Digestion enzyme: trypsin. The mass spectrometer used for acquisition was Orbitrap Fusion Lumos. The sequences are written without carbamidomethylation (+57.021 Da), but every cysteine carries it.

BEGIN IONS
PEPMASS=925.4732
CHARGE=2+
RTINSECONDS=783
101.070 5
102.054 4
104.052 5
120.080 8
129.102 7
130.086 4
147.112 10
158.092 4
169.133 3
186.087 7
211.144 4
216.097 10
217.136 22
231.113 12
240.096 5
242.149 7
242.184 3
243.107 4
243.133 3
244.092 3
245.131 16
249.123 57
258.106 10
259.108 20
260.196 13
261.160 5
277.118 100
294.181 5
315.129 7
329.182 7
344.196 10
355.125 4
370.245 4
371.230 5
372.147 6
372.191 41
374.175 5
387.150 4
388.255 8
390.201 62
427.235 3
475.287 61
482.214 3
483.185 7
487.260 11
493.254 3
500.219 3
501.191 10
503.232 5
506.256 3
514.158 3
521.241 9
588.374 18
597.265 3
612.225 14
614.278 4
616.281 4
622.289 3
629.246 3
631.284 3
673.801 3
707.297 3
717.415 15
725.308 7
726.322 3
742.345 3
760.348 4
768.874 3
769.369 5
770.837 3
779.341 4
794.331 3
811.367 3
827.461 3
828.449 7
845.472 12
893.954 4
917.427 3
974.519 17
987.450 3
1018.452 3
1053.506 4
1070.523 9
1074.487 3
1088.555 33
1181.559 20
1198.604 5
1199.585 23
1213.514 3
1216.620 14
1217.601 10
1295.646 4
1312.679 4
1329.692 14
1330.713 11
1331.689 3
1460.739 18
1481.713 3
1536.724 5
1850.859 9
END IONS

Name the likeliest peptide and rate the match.
* EFIMLQNEQEISQLK (99%)

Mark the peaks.
- Q immonium, 101.07
- a1, 102.05
- M immonium, 104.05
- F immonium, 120.08
- y1-18, 129.10
- y1-17, 130.09
- y1, 147.11
- internal-SQ, 216.10
- internal-IM-28, 217.14
- internal-EQ-18, 240.10
- internal-LQ, 242.15
- y2-18, 242.18
- internal-QN, 243.11
- internal-EI, 243.13
- internal-NE, 244.09
- internal-IM, 245.13
- a2, 249.12
- internal-EQ, 258.11
- b2-18, 259.11
- y2, 260.20
- internal-FI, 261.16
- b2, 277.12
- internal-ISQ, 329.18
- y3-18, 370.25
- y3-17, 371.23
- b3-18, 372.19
- internal-EQE, 387.15
- y3, 388.26
- b3, 390.20
- y4, 475.29
- internal-NEQE, 501.19
- b4-18, 503.23
- b4, 521.24
- y5, 588.37
- y6, 717.42
- y7-18, 827.46
- y7-17, 828.45
- y7, 845.47
- y8, 974.52
- b8-18, 987.45
- y9, 1088.56
- y10-18, 1198.60
- y10-17, 1199.59
- y10, 1216.62
- y11-17, 1312.68
- y11, 1329.69
- y12, 1460.74